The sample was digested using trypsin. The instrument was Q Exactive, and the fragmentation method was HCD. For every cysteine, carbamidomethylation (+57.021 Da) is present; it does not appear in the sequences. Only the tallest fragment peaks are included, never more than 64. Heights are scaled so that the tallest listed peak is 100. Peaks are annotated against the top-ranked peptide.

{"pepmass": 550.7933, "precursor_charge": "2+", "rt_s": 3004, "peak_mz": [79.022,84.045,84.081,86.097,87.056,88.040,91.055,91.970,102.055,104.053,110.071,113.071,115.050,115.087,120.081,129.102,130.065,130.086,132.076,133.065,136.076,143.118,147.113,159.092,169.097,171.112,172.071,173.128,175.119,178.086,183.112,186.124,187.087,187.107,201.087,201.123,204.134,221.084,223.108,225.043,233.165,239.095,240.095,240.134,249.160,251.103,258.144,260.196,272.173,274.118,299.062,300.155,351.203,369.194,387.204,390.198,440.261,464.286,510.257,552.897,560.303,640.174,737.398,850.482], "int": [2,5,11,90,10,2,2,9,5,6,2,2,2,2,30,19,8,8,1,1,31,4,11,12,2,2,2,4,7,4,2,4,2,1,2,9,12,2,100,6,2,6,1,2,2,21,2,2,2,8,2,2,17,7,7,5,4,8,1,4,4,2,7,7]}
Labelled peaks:
- 223.108: a2
- 86.097: immonium L/I
- 136.076: immonium Y
- 120.081: immonium F
- 251.103: b2
- 129.102: y1-H2O
- 351.203: y3
- 204.134: y2
- 159.092: immonium W
- 84.081: immonium K-NH3
- 147.113: y1
- 201.123: internal-LS
- 274.118: internal-SW
- 130.086: y1-NH3
- 464.286: y4
- 737.398: y6
- 850.482: y7
- 387.204: internal-LSW
- 369.194: internal-LSW-H2O
- 186.124: y2-H2O
- 173.128: internal-LS-CO
- 183.112: internal-LS-H2O
- 187.107: y2-NH3
Candidate sequences:
* SYLSWLFGK | almost certain
Mods: none | Theoretical neutral mass: 1099.5702 Da | Neutral mass: 1099.572 Da